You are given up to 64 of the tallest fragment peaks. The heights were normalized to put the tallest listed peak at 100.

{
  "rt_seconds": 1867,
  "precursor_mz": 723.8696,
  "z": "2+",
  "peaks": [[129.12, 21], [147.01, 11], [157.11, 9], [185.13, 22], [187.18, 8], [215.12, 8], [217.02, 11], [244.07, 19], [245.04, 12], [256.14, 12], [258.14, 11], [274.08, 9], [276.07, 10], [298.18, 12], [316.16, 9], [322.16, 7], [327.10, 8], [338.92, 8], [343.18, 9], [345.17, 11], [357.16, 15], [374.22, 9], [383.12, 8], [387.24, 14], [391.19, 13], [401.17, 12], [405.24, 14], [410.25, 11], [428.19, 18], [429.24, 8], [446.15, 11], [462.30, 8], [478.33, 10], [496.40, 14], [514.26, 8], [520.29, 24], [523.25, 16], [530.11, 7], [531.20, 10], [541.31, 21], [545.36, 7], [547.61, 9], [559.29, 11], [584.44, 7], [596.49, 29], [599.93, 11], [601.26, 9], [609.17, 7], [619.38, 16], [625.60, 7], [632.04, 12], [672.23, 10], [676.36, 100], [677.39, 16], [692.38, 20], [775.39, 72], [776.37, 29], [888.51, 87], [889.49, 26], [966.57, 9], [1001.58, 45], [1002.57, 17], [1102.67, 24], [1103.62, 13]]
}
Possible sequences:
* AGN[Deamidated]TTLLVGVDEEK (confidence 90%)
Modifications: deamidation on N3; Calculated monoisotopic mass: 1445.7250 Da; Mass error: -0.2 ppm; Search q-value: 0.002; Protein: Nitrogen regulatory protein P-II (Ccel_0157, B8I4J1); Position in protein: 39-52; Organism: Ruminiclostridium cellulolyticum; Neutral mass: 1445.725 Da; Stretches of unproven order: A1-G2
Annotated peaks: 147.01 [y1 +K], 276.07 [y2 +E], 405.24 [y3 +E], 520.29 [y4 +D], 619.38 [y5 +V], 676.36 [y6 +G], 775.39 [y7 +V], 888.51 [y8 +L], 1001.58 [y9 +L], 1102.67 [y10 +T], 129.12 [b2 +AG], 244.07 [b3 +N[Deamidated]], 345.17 [b4 +T], 446.15 [b5 +T], 559.29 [b6 +L], 258.14 [y2-H2O], 387.24 [y3-H2O], 327.10 [b4-H2O], 428.19 [b5-H2O], 541.31 [b6-H2O], 677.39 [y6 isotope], 776.37 [y7 isotope], 889.49 [y8 isotope], 1002.57 [y9 isotope], 1103.62 [y10 isotope]

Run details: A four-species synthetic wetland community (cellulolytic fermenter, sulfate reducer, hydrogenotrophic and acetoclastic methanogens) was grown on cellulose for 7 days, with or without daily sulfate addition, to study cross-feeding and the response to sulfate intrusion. The sample: organism: Ruminiclostridium cellulolyticum + Desulfovibrio vulgaris + Methanospirillum hungatei + Methanosaeta concilii; strain: H10 + Hildenborough + JF-1 + GP6; material: cells (quad-culture cell pellet); medium: modified VM medium with 10 g/L cellulose. Cleavage enzyme: trypsin. The spectra come from LTQ Orbitrap Elite, and fragmentation was by HCD. Fragment masses are of low resolution, good to about 0.5 m/z.